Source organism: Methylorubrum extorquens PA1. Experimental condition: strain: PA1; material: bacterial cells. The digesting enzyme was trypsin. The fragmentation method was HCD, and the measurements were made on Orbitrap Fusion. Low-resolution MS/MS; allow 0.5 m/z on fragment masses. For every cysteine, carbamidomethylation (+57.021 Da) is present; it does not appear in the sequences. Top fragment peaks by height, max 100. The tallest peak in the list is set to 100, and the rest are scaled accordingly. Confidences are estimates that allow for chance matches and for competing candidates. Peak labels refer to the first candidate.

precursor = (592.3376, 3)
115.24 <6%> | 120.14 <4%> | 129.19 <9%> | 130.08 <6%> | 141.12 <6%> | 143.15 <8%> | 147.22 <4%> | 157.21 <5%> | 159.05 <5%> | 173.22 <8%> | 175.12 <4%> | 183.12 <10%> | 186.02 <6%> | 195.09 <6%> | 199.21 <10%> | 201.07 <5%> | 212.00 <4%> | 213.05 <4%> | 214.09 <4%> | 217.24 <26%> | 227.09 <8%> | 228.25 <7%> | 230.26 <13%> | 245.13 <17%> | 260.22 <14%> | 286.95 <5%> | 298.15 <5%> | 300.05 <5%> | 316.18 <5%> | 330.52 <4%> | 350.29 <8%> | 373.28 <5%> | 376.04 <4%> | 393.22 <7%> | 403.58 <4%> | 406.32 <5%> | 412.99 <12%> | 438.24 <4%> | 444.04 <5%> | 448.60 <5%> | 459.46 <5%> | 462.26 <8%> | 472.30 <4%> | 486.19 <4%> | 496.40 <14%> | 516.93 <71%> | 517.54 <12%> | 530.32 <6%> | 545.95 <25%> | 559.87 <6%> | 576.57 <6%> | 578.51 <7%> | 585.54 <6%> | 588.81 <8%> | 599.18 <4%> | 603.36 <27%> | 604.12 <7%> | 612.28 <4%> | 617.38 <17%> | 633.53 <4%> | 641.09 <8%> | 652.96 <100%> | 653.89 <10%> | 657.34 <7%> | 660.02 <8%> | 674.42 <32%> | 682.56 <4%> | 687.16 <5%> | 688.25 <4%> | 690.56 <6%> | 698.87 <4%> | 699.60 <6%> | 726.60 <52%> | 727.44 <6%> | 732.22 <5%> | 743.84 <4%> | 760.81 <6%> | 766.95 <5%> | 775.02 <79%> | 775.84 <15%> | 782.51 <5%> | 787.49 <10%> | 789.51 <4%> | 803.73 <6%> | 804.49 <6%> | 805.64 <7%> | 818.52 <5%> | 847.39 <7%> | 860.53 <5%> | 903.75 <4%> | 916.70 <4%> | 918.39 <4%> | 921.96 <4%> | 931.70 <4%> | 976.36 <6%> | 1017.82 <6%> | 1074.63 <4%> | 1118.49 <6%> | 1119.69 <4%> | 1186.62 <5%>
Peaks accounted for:
y1 175.12
y9++ 496.40
y10++ 545.95
y11++ 603.36
y12++ 652.96
y13++ 726.60
y14++ 775.02
y14+++ 516.93
b2 227.09
a2 199.21
imm(F) 120.14
Assignment: LLPFVDVAGGVYRVNR
Conf.: almost certain, 99%
Modifications: none | Theoretical neutral mass: 1773.9890 Da | Precursor mass error: +1.1 ppm | Share of listed intensity explained: 39% | Bond coverage: 7 of 15 | Observed mass: 1773.991 Da | Order taken from the database: A8-N15